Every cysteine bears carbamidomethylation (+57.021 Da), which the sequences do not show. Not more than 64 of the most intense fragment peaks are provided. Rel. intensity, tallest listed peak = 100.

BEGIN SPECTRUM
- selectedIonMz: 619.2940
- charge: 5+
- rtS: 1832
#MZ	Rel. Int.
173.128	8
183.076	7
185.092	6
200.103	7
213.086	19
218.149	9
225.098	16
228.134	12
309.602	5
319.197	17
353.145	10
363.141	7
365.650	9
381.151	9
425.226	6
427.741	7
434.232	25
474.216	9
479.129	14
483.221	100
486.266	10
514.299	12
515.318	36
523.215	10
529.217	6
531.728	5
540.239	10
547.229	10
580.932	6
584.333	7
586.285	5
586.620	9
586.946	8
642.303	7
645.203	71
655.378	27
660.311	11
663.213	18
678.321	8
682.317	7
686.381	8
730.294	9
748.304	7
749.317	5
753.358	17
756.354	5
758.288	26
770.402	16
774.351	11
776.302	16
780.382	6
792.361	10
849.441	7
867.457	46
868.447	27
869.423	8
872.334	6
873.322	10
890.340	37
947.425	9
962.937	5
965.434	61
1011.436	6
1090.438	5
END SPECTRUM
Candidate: AQPSDNAPEKGNKS[+79.9663]PSPPPDGSPAATPEIR
Probability correct: 20%
Alternative assignments: AQPSDNAPEKGNKSPS[+79.9663]PPPDGSPAATPEIR, probability 20%; AQPSDNAPEKGNKSPSPPPDGS[+79.9663]PAATPEIR, probability 15%; AQPS[+79.9663]DNAPEKGNKSPSPPPDGSPAATPEIR, probability 5%; none of these, probability 40%
Measured neutral mass: 3091.434 Da
Fragment annotation for the first candidate: 514.299 -> y4, 686.381 -> y6, 427.741 -> y8 2+, 200.103 -> b2, 183.076 -> b2-NH3, 660.311 -> b13-H2O 2+, 792.361 -> b15-H2O 2+

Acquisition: Organism of origin: Mus musculus. Sample conditions: strain: C57; material: sensorimotor cortex homogenate; treatment: monomeric alpha-synuclein (control); time: 3 months post-injection; extract: phosphopeptide enrichment (PolyMAC). Cleaved with trypsin. The measurements used Orbitrap Fusion Lumos as the mass spectrometer and HCD for fragmentation.